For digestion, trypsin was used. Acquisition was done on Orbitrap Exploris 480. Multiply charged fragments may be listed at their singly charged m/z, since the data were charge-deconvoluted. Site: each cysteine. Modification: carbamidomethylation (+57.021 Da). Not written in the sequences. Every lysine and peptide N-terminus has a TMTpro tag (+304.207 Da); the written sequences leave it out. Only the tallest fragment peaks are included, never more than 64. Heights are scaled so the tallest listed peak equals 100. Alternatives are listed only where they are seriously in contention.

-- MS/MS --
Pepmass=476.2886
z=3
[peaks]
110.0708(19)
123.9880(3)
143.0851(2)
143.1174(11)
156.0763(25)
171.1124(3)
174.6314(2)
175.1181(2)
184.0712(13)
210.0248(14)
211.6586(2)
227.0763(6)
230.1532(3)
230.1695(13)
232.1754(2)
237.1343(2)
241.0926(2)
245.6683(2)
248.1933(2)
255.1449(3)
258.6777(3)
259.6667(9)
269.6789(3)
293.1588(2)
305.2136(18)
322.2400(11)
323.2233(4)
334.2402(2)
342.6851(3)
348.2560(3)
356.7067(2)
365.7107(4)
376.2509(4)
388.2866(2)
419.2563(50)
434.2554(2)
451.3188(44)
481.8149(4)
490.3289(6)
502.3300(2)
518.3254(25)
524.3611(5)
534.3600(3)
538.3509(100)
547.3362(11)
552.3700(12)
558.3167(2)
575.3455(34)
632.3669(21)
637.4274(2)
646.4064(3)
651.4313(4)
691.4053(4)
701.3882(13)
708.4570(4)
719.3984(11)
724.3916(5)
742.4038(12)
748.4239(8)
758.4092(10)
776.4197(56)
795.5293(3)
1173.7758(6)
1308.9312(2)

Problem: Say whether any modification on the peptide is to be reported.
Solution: No modifications to list.

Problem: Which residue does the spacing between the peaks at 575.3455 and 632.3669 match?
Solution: Taking the difference yields 57.0214, in agreement with glycine (G), residue mass 57.0215.

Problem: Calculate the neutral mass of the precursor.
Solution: A neutral mass of 1425.844 Da follows from (m/z − 1.00728) × 3.

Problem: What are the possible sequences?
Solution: NVGGSGLSK (confident)

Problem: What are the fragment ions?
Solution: {"143.12": "int(GL-CO)", "171.11": "int(GL)", "269.68": "y2++", "305.21": "cleaved tag", "419.26": "b1", "451.32": "y1", "490.33": "a2", "518.33": "b2", "538.35": "y2", "558.32": "b3-NH3", "575.35": "b3", "632.37": "b4", "651.43": "y3", "691.41": "a5", "701.39": "b5-H2O", "708.46": "y4", "719.40": "b5", "748.42": "a6", "758.41": "b6-H2O", "776.42": "b6"}

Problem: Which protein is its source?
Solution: Purine-rich element-binding protein gamma (Purg, A6IVT5), residues 23 to 31.

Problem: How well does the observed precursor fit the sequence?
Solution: We calculate m/z 476.2885, so the error is +0.2 ppm.